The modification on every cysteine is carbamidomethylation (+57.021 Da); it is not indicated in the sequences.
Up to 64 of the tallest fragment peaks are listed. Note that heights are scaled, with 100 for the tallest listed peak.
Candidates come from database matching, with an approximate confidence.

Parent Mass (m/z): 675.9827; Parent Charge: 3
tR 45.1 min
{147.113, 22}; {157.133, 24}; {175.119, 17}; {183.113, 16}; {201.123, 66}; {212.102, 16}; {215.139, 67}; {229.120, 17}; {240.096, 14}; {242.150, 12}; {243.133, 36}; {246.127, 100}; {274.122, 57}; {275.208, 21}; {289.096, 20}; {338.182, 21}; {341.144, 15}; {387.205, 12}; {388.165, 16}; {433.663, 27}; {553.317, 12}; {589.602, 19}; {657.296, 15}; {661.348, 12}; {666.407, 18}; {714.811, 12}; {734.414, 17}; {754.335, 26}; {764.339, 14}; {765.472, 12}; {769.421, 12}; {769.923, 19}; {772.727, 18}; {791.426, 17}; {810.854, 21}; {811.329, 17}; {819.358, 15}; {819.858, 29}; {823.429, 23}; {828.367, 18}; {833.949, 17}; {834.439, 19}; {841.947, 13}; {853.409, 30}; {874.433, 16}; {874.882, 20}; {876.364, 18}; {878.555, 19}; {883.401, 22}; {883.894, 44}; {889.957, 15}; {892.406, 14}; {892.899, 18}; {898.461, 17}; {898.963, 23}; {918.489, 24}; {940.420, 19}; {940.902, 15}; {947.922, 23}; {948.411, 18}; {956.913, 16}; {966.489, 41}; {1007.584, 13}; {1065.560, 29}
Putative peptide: LEQQVDDLEGSLEQEKK and a potassium ion in place of a proton (+37.956 Da), position not fixed by the fragments
Match probability: 90%
Could also be: none found
Precursor neutral mass: 2024.926 Da
Peak assignments: 147.11 = y(1) | 275.21 = y(2) | 661.35 = y(5) | 918.49 = y(8) | 657.30 = y(11)++ | 714.81 = y(12)++ | 764.34 = y(13)++ | 828.37 = y(14)++ | 892.41 = y(15)++ | 956.91 = y(16)++ | 243.13 = b(2) | 940.42 = b(16)++ | 819.86 = y(14)-NH3++ | 883.40 = y(15)-H2O++ | 883.89 = y(15)-NH3++ | 947.92 = y(16)-H2O++ | 948.41 = y(16)-NH3++ | 215.14 = a(2) | 892.90 = y(15)++ 13C

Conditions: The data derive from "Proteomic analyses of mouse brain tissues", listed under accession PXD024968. Derived from Mus musculus. Digestion: trypsin. Acquisition: HCD on Q Exactive HF.